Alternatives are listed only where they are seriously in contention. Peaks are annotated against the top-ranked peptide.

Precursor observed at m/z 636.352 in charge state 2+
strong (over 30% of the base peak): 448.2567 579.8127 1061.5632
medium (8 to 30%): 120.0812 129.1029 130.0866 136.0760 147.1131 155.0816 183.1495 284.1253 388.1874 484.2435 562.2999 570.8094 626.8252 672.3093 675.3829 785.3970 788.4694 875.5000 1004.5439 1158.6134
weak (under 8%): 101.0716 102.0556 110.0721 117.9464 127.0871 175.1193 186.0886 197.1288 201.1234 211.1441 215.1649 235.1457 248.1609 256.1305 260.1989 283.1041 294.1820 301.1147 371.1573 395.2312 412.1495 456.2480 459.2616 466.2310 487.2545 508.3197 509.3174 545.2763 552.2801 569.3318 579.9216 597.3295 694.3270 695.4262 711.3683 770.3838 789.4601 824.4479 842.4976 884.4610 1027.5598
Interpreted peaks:
- 102.0556: Imm-E
- 120.0812: Imm-F
- 127.0871: int PG-CO
- 129.1029: y_1-H2O
- 130.0866: y_1-NH3
- 147.1131: y_1
- 155.0816: int PG
- 183.1495: a_2
- 201.1234: int SL
- 211.1441: b_2
- 284.1253: int PGE
- 294.1820: y_2
- 371.1573: int PGES
- 448.2567: y_4
- 456.2480: a_5
- 466.2310: b_5-H2O
- 484.2435: b_5
- 545.2763: y_5-NH3
- 562.2999: y_5
- 569.3318: a_6
- 570.8094: y_11-H2O^2
- 579.8127: y_11^2
- 597.3295: b_6
- 675.3829: y_6
- 788.4694: y_7
- 824.4479: b_8
- 875.5000: y_8
- 1004.5439: y_9
- 1061.5632: y_10
- 1158.6134: y_11
ID: IPGESLINPGFK
Reliability: 0.99
Calculated monoisotopic mass: 1270.6921 Da
Cleavages seen: 10 of 11
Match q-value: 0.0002
Observed mass: 1270.689 Da
Order not shown by the fragments: P9-G10

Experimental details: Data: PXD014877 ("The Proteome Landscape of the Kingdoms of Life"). Peptides were produced with trypsin as the protease. Recorded with HCD fragmentation (instrument: Q Exactive).